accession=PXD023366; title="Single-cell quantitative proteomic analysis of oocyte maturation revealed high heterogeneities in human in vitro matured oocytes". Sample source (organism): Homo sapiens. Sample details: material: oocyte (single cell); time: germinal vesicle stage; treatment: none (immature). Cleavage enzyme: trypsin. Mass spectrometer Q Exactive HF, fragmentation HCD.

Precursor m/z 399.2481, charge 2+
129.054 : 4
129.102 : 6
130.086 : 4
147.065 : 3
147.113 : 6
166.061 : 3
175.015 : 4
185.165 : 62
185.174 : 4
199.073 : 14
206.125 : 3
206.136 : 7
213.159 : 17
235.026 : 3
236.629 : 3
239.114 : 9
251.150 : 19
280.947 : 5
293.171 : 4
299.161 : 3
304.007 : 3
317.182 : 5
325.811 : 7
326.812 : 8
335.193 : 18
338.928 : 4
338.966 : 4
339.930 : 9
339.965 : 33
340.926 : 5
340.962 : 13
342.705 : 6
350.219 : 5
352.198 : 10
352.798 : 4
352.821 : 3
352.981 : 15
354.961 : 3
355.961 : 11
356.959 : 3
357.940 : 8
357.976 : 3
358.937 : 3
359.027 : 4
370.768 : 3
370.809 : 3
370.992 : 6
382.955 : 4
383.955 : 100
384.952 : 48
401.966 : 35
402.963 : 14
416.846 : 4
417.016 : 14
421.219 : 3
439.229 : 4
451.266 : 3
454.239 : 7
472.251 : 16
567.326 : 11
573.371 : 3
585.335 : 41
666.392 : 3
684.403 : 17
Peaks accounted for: 147.113 y1, 335.193 y3, 472.251 y4, 236.629 y4^2, 585.335 y5, 293.171 y5^2, 684.403 y6, 342.705 y6^2, 213.159 b2, 129.102 y1-H2O, 130.086 y1-NH3, 317.182 y3-H2O, 454.239 y4-H2O, 567.326 y5-H2O, 666.392 y6-H2O, 185.165 a2, 350.219 VLH internal, 352.198 LHT internal, 439.229 LHTS internal, 451.266 VLHT internal
Likeliest peptide: LVLHTSK
Reliability: 98%
Modifications: none; Mass error: +1.2 ppm; Explained intensity: 35%; Bonds covered: 5 of 6; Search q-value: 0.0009; Species: Homo sapiens; Precursor neutral mass: 796.482 Da; Order taken from the database: T5-S6